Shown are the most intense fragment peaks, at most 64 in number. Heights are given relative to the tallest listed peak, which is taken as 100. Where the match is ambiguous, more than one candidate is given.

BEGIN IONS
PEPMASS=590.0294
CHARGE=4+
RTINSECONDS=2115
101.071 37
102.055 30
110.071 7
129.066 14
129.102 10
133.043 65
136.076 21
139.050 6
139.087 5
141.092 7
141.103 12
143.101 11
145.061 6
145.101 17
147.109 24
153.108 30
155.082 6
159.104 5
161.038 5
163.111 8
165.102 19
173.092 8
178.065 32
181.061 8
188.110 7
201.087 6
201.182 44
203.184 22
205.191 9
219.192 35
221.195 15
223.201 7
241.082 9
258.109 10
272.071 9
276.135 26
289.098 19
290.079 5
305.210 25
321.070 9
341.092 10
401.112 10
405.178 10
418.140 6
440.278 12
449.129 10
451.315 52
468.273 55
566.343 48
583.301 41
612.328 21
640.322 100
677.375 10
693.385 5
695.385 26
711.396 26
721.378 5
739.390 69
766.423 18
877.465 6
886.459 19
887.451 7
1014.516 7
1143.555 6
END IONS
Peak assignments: y1 at 451.315; y2 at 566.343; y3 at 695.385; y4 at 766.423; b1 at 468.273; b2 at 583.301; b3 at 640.322; b4 at 739.390; b5 at 886.459; b6 at 1014.516; b7 at 1143.555; y3-H2O at 677.375; b4-H2O at 721.378; a1 at 440.278; a3 at 612.328; a4 at 711.396; int. AE-CO at 173.092; int. AE at 201.087; int. QE at 258.109; int. EC(+57.02)-H2O at 272.071; int. FQ at 276.135; int. C(+57.02)Q at 289.098; int. EC(+57.02) at 290.079; int. C(+57.02)C(+57.02) at 321.070; int. FQE at 405.178; int. QEC(+57.02) at 418.140; immonium Q at 101.071; immonium E at 102.055; immonium C(cam) at 133.043; immonium Y at 136.076; cleaved tag at 305.210
Peptide: (+304.21)-YN(+0.98)GVFQEC(+57.02)C(+57.02)QAEDK(+304.21), confident, 99%
Elemental formula: C86[13C]14H153N25[15N]2O34S2
Error: -1.7 ppm
Share of listed intensity explained: 65%
Bonds covered: 11 of 13
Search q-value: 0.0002
Measured neutral mass: 2356.088 Da
Residues the ladder does not order: C8-Q10

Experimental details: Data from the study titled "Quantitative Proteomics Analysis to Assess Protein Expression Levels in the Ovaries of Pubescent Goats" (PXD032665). The sample under study is from Capra hircus. Experimental condition: strain: Anhui white goat; material: ovary; itraq mix: prepubertal and pubertal ovaries. Digest: trypsin. Data were collected on Q Exactive HF.